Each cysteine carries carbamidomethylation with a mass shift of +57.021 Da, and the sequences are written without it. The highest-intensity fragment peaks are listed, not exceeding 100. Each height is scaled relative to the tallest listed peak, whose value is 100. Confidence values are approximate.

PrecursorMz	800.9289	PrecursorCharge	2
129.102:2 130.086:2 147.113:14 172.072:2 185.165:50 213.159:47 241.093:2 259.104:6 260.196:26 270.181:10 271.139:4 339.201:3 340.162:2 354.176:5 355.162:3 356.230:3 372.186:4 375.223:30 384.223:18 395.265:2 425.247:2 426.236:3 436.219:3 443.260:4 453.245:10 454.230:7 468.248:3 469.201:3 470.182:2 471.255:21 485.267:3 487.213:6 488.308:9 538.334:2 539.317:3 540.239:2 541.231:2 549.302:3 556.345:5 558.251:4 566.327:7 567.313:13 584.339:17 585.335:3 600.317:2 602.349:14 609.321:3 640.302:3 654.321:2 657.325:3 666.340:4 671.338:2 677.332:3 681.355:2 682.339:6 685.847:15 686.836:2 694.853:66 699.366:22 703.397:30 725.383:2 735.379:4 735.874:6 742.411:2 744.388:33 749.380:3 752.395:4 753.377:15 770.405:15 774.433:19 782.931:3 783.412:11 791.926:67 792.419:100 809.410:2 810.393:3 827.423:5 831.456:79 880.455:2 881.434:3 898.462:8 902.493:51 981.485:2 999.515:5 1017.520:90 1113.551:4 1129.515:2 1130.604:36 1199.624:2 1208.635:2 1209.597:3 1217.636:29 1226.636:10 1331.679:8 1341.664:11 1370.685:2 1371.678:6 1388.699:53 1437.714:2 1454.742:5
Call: IVGNSLDAGATNIDLK (confident)
Mass error: -2.2 ppm
Explained intensity: 92%
Fragment assignments:
129.102	y1-H2O
130.086	y1-NH3
147.113	y1
172.072	internal GN
185.165	a2
213.159	b2
241.093	internal GNS-H2O
259.104	internal GNS
260.196	y2
270.181	b3
271.139	internal VGN
356.230	a4
372.186	internal GNSL
375.223	y3
384.223	b4
443.260	a5
453.245	b5-H2O
454.230	b5-NH3
471.255	b5
488.308	y4
556.345	a6
566.327	b6-H2O
567.313	b6-NH3
584.339	b6
600.317	y12-H2O++
602.349	y5
609.321	y12++
666.340	y13++
681.355	b7-H2O
682.339	b7-NH3
685.847	y14-H2O++
694.853	y14++
699.366	b7
703.397	y6
735.379	y15-H2O++
735.874	y15-NH3++
742.411	a8
744.388	y15++
752.395	b8-H2O
753.377	b8-NH3
770.405	b8
774.433	y7
791.926	p-H2O++
792.419	p-NH3++
809.410	b9-H2O
810.393	b9-NH3
827.423	b9
831.456	y8
880.455	b10-H2O
881.434	b10-NH3
898.462	b10
902.493	y9
999.515	b11
1017.520	y10
1113.551	b12
1130.604	y11
1199.624	y12-H2O
1208.635	b13-H2O
1217.636	y12
1226.636	b13
1331.679	y13
1341.664	b14
1370.685	y14-H2O
1371.678	y14-NH3
1388.699	y14
1437.714	b15-NH3
1454.742	b15

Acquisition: Experimental condition: run type: standard. Spectra were acquired by HCD fragmentation. Source: synthetic peptides.